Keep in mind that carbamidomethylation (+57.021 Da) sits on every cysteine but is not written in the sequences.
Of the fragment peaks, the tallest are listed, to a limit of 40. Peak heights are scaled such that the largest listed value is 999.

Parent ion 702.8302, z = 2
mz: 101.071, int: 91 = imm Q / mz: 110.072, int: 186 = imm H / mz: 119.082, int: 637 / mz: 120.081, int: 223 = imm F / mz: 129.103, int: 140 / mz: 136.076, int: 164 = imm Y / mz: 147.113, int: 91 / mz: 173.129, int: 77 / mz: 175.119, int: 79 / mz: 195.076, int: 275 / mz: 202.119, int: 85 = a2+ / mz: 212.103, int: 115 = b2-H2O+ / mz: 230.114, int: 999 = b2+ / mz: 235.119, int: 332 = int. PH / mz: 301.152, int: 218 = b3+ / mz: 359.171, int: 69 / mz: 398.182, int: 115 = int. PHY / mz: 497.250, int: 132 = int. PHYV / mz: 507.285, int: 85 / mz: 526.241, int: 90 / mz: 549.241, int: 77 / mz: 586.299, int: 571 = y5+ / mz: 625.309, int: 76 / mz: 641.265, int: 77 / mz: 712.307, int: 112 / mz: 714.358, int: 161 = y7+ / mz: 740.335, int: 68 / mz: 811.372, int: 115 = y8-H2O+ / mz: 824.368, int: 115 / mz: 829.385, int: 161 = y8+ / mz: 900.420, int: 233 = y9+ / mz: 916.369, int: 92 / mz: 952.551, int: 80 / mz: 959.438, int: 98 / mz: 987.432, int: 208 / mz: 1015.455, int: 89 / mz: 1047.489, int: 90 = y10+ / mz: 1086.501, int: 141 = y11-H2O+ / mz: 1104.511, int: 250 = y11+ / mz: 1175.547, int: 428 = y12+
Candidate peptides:
- TQAGFADGAPHYVA - 99%
Mass error: -0.8 ppm | Cleavages seen: 7 of 13 | Protein match: Laminin subunit alpha-5 (LAMA5, O15230) | Location: 3192-3205 | Taxon: Homo sapiens

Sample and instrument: Sample origin: Homo sapiens. The sample: material: lung tissue; clinical group: adjacent non-malignant lung tissue; method: nanoLC-MS/MS, Q Exactive Plus, data-dependent, label-free. Spectra were acquired by HCD fragmentation.